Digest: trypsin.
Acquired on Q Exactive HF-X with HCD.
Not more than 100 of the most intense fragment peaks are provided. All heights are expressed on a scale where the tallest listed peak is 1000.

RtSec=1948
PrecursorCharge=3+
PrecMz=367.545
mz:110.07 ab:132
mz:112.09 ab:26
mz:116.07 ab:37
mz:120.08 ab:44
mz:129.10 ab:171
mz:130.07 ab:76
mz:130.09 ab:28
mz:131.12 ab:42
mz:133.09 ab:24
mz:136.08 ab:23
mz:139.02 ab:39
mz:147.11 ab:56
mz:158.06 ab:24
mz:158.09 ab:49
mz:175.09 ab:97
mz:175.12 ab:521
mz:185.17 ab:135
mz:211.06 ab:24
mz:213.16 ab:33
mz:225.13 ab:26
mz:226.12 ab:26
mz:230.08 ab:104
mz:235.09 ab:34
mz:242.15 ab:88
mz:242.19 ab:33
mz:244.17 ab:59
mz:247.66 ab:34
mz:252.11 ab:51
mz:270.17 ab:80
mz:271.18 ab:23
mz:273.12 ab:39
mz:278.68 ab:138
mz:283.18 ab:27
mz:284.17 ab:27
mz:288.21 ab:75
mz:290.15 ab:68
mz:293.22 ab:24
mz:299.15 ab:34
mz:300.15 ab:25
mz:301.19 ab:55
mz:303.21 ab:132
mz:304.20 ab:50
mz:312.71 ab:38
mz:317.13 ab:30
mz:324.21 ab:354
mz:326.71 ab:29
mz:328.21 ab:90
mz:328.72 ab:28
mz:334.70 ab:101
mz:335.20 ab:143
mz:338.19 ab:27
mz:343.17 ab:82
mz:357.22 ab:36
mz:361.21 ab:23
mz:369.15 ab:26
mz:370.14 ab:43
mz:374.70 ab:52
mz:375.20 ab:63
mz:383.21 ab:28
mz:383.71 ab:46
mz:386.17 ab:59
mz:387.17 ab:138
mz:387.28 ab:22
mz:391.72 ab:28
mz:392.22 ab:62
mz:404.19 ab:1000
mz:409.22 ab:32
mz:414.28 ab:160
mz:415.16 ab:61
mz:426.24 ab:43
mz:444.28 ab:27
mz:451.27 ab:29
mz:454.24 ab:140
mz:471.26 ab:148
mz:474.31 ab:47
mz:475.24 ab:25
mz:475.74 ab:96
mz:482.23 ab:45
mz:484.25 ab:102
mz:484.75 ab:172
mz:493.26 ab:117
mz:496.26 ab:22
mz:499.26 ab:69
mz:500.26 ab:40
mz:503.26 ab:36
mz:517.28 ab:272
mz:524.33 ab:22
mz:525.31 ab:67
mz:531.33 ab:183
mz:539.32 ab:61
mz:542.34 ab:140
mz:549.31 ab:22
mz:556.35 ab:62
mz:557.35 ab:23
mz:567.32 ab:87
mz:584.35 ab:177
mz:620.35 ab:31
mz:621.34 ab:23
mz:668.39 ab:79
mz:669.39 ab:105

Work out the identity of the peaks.
175.12 y1 +R; 290.15 y2 +D; 404.19 y3 +N; 517.28 y4 +I; 242.19 b2 +LK; 357.22 b3 +D; 471.26 b4 +N; 584.35 b5 +L; 158.09 y1-NH3; 273.12 y2-NH3; 387.17 y3-NH3; 500.26 y4-NH3; 454.24 b4-NH3; 567.32 b5-NH3; 284.17 b5-NH3²⁺; 556.35 a5; 343.17 internal DNL; 112.09 R-NH3 immonium

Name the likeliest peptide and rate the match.
LKDNLINDR [98%]